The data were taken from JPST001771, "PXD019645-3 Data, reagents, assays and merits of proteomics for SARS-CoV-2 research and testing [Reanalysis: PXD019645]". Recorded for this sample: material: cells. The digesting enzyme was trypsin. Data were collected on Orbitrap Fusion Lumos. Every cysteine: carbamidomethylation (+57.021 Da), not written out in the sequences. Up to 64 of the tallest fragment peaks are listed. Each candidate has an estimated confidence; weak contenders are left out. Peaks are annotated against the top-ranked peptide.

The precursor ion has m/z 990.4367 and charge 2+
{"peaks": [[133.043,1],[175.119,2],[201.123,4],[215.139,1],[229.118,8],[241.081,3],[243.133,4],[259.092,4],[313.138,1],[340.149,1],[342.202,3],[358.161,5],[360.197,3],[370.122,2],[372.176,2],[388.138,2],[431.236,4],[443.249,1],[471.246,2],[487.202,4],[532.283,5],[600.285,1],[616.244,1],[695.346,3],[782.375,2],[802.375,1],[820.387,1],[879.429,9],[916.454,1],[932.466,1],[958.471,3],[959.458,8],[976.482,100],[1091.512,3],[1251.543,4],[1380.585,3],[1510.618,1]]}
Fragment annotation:
* 175.119 = y1 +R
* 360.197 = y3 +GQ
* 431.236 = y4 +A
* 532.283 = y5 +T
* 695.346 = y6 +Y
* 782.375 = y7 +S
* 879.429 = y8 +P
* 976.482 = y9 +P
* 1091.512 = y10 +D
* 1251.543 = y11 +C
* 1380.585 = y12 +E
* 229.118 = b2 +ID
* 342.202 = b3 +L
* 471.246 = b4 +E
* 600.285 = b5 +E
* 958.471 = y9-H2O
* 959.458 = y9-NH3
* 201.123 = a2
* 443.249 = a4
* 215.139 = int LE-CO
* 241.081 = int EE-H2O
* 243.133 = int LE
* 259.092 = int EE
* 340.149 = int DLE-H2O
* 358.161 = int DLE
* 370.122 = int EEE-H2O
* 372.176 = int LEE
* 388.138 = int EEE
* 487.202 = int DLEE
* 133.043 = Imm-C(cam)
Match: IDLEEECDPPSYTAGQR, almost certain, 99%
Chemical formula: C82H126N22O33S
Precursor error: +0.5 ppm
Intensity explained: 96%
Residues whose order the peaks leave open: I1-D2, G15-Q16